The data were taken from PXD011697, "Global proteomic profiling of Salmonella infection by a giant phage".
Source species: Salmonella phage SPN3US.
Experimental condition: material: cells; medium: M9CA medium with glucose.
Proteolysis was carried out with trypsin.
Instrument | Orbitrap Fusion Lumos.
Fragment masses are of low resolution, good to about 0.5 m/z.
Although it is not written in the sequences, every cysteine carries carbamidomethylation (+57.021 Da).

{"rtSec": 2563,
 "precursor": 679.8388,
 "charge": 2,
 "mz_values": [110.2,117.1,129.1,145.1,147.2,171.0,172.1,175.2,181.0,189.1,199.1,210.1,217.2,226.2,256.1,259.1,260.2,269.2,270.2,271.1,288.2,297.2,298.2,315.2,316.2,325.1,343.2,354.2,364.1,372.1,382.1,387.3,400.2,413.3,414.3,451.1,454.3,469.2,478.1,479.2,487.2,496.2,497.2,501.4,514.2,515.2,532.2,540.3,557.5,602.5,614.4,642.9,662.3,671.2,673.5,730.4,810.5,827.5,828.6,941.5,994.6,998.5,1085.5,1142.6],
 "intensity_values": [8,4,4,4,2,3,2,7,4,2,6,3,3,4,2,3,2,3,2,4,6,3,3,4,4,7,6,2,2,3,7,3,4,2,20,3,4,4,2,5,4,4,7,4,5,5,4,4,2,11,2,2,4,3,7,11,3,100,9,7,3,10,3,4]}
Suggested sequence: ESGSGNPGATNVLR
Conf.: 0.99
Modified residues: none
Molecular formula: C54H91N19O22
Monoisotopic mass: 1357.6586 Da
Bond coverage: 12 of 13
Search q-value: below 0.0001
Peak annotations: y1 175.2 | a2 189.1 | b2-H2O 199.1 | b2 217.2 | b3-H2O 256.1 | y2 288.2 | b4-H2O 343.2 | y3 387.3 | b5-H2O 400.2 | y8++ 414.3 | y4 501.4 | b6-H2O 514.2 | b6-NH3 515.2 | b6 532.2 | y5 602.5 | y6 673.5 | y7 730.4 | y8-NH3 810.5 | y8 827.5 | y8 isotope 828.6 | y9 941.5 | y10 998.5 | y11 1085.5 | y12 1142.6